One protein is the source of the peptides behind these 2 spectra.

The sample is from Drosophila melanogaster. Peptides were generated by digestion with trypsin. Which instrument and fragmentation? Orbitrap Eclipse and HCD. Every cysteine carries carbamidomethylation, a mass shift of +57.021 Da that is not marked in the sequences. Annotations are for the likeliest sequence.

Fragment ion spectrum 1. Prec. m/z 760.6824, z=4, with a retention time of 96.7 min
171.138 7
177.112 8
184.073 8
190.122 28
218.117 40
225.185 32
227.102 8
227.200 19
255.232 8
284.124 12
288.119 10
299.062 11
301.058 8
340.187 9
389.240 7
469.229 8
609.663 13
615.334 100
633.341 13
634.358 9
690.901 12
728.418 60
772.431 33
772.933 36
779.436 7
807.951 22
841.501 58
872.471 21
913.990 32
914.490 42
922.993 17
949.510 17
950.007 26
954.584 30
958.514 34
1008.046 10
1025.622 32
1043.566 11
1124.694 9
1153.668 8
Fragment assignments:
ion	m/z
y3+ +LEK	389.240
y5+ +PE	615.334
y6+ +L	728.418
y7+ +L	841.501
y8+ +L	954.584
y9+ +A	1025.622
y10+ +V	1124.694
b3+ +DTA	288.119
b11+	1153.668
b12++ +N	634.358
b13++ +L	690.901
b14++ +Y	772.431
b15++ +A	807.951
b16++ +E	872.471
b17++ +T	922.993
b18++ +A	958.514
b19++ +V	1008.046
b20++ +A	1043.566
b17-H2O++	913.990
b17-NH3++	914.490
b18-H2O++	949.510
b18-NH3++	950.007
int(PE)	227.102
int(LPE)	340.187
int(PELE)	469.229
b14++ 13C	772.933
Candidate: DTALKAGQRIVNLYAETAVALLLPELEK, 99%

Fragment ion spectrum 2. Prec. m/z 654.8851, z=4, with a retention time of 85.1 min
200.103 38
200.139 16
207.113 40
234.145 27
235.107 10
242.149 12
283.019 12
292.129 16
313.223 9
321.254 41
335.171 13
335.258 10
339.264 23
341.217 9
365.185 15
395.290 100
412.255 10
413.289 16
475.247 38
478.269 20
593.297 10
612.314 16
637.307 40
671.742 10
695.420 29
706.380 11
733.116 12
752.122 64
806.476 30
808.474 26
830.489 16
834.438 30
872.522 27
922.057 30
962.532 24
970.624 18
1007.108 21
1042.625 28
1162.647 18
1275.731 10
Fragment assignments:
ion	m/z
y2+ +SK	234.145
y3+ +M	365.185
y4+ +I	478.269
y5+ +D	593.297
y6+ +L	706.380
y7+ +Q	834.438
y8+ +K	962.532
y10+ +SL	1162.647
y11+ +L	1275.731
y15++	808.474
y16++ +K	872.522
y17++ +V	922.057
y19++ +GI	1007.108
y19+++	671.742
y20++ +A	1042.625
y20+++	695.420
y21+++ +I	733.116
y22+++ +G	752.122
y23+++ +Y	806.476
b3+ +GAA	200.103
int(AY-CO)	207.113
int(AY)	235.107
int(QL)	242.149
int(AYG)	292.129
int(AGIV)	341.217
Candidate: GAAYGIAGIVKGLGILSLKQLDIMSK, 99%

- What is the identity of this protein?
  Lethal (3) 80Fj, isoform A (l(3)80Fj, Q7PLL6).